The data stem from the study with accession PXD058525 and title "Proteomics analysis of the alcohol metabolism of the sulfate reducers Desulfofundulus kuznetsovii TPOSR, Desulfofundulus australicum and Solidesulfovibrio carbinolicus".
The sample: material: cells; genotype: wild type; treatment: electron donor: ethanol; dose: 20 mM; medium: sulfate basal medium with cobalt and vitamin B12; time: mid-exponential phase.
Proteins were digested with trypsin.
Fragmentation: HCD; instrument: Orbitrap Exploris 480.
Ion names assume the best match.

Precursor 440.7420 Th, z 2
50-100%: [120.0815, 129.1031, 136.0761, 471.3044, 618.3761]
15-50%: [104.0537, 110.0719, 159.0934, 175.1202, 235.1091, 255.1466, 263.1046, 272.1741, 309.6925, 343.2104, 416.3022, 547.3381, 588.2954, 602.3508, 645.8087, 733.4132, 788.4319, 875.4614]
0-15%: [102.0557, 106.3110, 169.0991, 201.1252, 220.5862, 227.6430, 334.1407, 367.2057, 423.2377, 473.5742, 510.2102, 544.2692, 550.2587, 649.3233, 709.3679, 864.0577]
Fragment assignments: 104.0537 = imm M | 120.0815 = imm F | 175.1202 = y1 | 235.1091 = a2 | 263.1046 = b2 | 309.6925 = y5++ | 334.1407 = b3 | 367.2057 = y6++ | 416.3022 = y3 | 547.3381 = y4 | 618.3761 = y5 | 733.4132 = y6
Potential peptides:
- FDAMKLR, 0.99
Mass error: +6.6 ppm; Intensity explained: 36%; Backbone bonds with an ion: 5 of 6; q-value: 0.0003; From protein: Transcriptional regulator (C3Y92_15755, A0A4P6HPC4); Position in protein: 8-14; Order not shown by the fragments: K5-L6
Probable second peptide in the scan: LDDKDHYSWMKAPR (4+), giving 272.1741 = y2 | 343.2104 = y3 | 471.3044 = y4 | 602.3508 = y5 | 788.4319 = y6 | 875.4614 = y7